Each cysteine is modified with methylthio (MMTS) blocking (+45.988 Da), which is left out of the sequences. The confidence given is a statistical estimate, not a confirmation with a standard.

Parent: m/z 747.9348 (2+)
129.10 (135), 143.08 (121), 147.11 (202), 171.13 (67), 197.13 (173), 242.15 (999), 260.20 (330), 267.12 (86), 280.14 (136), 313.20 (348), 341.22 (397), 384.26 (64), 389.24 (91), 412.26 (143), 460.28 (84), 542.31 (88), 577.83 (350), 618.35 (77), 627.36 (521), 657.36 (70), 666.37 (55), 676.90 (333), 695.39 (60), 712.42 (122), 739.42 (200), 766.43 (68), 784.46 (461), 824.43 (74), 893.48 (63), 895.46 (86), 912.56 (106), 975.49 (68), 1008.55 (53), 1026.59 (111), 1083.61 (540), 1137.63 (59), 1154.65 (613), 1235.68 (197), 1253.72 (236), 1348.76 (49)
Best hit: AAVVAGNKPNLAELK
Assignment confidence: high
Other candidates: none found
PTMs: none | Molecular formula: C66H115N19O20 | Bond coverage: 12 of 14 | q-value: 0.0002 | From protein: Fatty-acid and retinol-binding protein 1 (HPBE_LOCUS23575, A0A183GLK6)
Peak assignments: 129.10 [y1-H2O] | 143.08 [b2] | 147.11 [y1] | 242.15 [b3] | 260.20 [y2] | 341.22 [b4] | 384.26 [a5] | 389.24 [y3] | 412.26 [b5] | 460.28 [y4] | 542.31 [y10²⁺] | 577.83 [y11²⁺] | 618.35 [b13²⁺] | 627.36 [y12²⁺] | 666.37 [b14-NH3²⁺] | 676.90 [y13²⁺] | 712.42 [y14²⁺] | 739.42 [p-NH3²⁺] | 784.46 [y7] | 912.56 [y8] | 1026.59 [y9] | 1083.61 [y10] | 1137.63 [y11-NH3] | 1154.65 [y11] | 1235.68 [b13] | 1253.72 [y12] | 1348.76 [b14]

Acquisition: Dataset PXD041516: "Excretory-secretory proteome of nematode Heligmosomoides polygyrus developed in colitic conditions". The sample was sourced from Heligmosomoides polygyrus bakeri. Conditions of this sample: material: excretory-secretory products; time: L4 stage (6 days post infection). Proteins were proteolysed with trypsin. Measured on LTQ Orbitrap Elite.